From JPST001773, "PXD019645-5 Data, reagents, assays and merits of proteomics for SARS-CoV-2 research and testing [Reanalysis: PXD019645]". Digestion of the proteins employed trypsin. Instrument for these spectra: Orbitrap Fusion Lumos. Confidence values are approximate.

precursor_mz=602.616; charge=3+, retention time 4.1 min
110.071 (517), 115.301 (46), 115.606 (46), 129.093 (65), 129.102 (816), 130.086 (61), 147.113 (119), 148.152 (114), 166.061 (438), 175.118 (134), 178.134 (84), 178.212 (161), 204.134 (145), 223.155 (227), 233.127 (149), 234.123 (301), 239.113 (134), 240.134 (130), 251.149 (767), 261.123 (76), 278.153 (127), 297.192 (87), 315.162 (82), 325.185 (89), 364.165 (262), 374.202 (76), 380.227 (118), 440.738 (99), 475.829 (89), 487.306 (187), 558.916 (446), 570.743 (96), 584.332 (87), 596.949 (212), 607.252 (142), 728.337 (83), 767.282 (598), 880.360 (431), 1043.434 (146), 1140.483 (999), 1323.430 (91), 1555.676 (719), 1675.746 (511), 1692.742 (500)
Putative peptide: IHTGEKPYLC[Carbamidomethyl]NEC[Carbamidomethyl]GK, probability 0.80; IHTGEKPYIC[Carbamidomethyl]NEC[Carbamidomethyl]GK, probability 0.20
The sequence fits with Ile and with Leu.
Neutral mass: 1804.826 Da
Fragment matches for the leading candidate:
110.071 517 immonium H
115.301 46 ?
115.606 46 ?
129.093 65 ?
129.102 816 y1-H2O
130.086 61 y1-NH3
147.113 119 y1
148.152 114 ?
166.061 438 ?
175.118 134 ?
178.134 84 ?
178.212 161 ?
204.134 145 y2
223.155 227 a2
233.127 149 internal-PY-CO
234.123 301 ?
239.113 134 internal-HT
240.134 130 ?
251.149 767 b2
261.123 76 internal-PY
278.153 127 ?
297.192 87 ?
315.162 82 ?
325.185 89 ?
364.165 262 y3
374.202 76 ?
380.227 118 ?
440.738 99 ?
475.829 89 ?
487.306 187 ?
558.916 446 ?
570.743 96 y9²⁺
584.332 87 ?
596.949 212 ?
607.252 142 y5
728.337 83 ?
767.282 598 y6
880.360 431 y7
1043.434 146 y8
1140.483 999 y9
1323.430 91 ?
1555.676 719 y13
1675.746 511 ?
1692.742 500 y14